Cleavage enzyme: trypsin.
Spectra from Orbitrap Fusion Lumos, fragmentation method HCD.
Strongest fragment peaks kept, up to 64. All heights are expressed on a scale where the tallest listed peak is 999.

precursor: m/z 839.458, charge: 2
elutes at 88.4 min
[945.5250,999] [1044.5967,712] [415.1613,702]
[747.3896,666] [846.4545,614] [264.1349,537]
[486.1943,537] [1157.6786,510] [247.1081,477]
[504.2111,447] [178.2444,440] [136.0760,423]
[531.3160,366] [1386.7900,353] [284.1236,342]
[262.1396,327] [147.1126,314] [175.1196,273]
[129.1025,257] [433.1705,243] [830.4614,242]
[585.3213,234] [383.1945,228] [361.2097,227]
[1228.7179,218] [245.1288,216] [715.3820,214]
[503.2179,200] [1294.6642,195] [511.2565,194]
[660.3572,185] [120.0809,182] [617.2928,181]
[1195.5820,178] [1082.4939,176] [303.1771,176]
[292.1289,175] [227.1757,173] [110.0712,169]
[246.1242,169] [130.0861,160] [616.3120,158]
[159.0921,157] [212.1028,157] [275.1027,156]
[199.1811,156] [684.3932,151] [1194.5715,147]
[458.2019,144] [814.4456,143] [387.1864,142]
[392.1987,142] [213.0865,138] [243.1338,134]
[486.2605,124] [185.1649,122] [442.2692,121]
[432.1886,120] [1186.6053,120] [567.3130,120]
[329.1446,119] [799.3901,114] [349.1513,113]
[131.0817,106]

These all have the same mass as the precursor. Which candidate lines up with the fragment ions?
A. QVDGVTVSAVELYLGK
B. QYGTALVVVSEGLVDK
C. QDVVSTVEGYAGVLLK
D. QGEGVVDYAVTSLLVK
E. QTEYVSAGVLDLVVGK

B
Ion types: b and y; matched: 1 for A, 14 for B, 1 for C, 1 for D and 1 for E.

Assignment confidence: 99%
Fragment assignments: 129.1025 (y1-H2O); 130.0861 (y1-NH3); 136.0760 (imm. Y); 147.1126 (y1); 262.1396 (y2); 264.1349 (a2); 275.1027 (b2-NH3); 292.1289 (b2); 349.1513 (b3); 361.2097 (y3); 387.1864 (int SEGL); 432.1886 (b4-H2O); 433.1705 (b4-NH3); 504.2111 (b5-NH3); 531.3160 (y5); 616.3120 (b6-H2O); 617.2928 (b6-NH3); 660.3572 (y6); 715.3820 (b7-H2O); 747.3896 (y7); 814.4456 (b8-H2O); 830.4614 (prec-H2O++); 846.4545 (y8); 945.5250 (y9); 1044.5967 (y10); 1157.6786 (y11); 1186.6053 (b12-H2O); 1228.7179 (y12); 1386.7900 (y14)